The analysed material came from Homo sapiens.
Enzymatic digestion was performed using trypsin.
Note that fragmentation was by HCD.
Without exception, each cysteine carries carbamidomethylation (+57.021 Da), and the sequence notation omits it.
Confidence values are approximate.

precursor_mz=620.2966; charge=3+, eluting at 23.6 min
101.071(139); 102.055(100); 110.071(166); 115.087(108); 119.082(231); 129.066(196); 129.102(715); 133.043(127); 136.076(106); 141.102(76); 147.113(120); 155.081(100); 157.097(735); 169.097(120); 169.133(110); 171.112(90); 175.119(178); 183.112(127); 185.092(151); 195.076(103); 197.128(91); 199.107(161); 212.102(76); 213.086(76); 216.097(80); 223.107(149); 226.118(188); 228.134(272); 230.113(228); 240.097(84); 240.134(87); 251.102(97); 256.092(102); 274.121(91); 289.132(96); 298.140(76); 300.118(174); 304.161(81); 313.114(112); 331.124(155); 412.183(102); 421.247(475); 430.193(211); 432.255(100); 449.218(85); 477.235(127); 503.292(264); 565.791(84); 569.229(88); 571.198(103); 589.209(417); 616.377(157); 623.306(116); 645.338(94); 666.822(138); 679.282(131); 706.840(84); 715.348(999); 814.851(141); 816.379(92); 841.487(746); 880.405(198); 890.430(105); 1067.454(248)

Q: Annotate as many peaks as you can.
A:
175.119,y1
304.161,y2
432.255,y3
503.292,y4
616.377,y5
841.487,y7
421.247,y7^2
565.791,y10^2
623.306,y11^2
666.822,y12^2
715.348,y13^2
816.379,y15^2
880.405,y17^2
157.097,b2
228.134,b3
430.193,b5
706.840,y13-NH3^2
412.183,b5-H2O
129.102,a2
129.066,int GA
185.092,int PS
213.086,int DP
216.097,int GAS
226.118,int PQ
300.118,int SDP
331.124,int GASD
589.209,int PSDSSD
101.071,imm. Q
102.055,imm. E

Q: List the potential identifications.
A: VGASDPSDSSDPQIAKER
Certainty: confident, 99%